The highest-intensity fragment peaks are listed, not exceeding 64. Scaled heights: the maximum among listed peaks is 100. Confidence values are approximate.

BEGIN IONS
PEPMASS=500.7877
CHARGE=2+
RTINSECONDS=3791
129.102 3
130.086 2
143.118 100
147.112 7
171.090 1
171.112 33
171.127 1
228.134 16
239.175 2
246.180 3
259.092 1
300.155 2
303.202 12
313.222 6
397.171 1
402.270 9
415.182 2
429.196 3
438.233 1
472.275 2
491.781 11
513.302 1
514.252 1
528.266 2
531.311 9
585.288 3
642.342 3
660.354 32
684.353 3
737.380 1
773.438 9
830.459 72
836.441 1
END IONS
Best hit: GLGLEEVGVK (prob. 0.99)
Theoretical neutral mass: 999.5601 Da
Precursor error: +0.8 ppm
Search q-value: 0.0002
Protein: Dihydrolipoyl dehydrogenase (AXG93_2015s1160, A0A176W2X0)
Peaks accounted for: 143.118 [a2], 830.459 [y8], 171.112 [b2], 660.354 [y6], 228.134 [b3], 303.202 [y3], 491.781 [precursor-H2O++], 402.270 [y4], 531.311 [y5], 773.438 [y7], 147.112 [y1], 642.342 [y6-H2O], 429.196 [int. GLEE], 129.102 [y1-H2O], 246.180 [y2], 130.086 [y1-NH3], 472.275 [y9++], 300.155 [int. GLE], 415.182 [int. EEVG], 737.380 [b8-H2O], 259.092 [int. EE], 513.302 [y5-H2O], 836.441 [b9-H2O]

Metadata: Organism(s): Marchantia polymorpha. Conditions of this sample: run type: fraction series; material: thallus with rhizoids; pooled conditions: Tak-1, Tak-2, Mpfer-1, Mpmri-1; extract: strong cation exchange fractionation; fraction: SCX fraction 5. Digestion was done with trypsin. Mass spectrometer Q Exactive Plus, fragmentation HCD.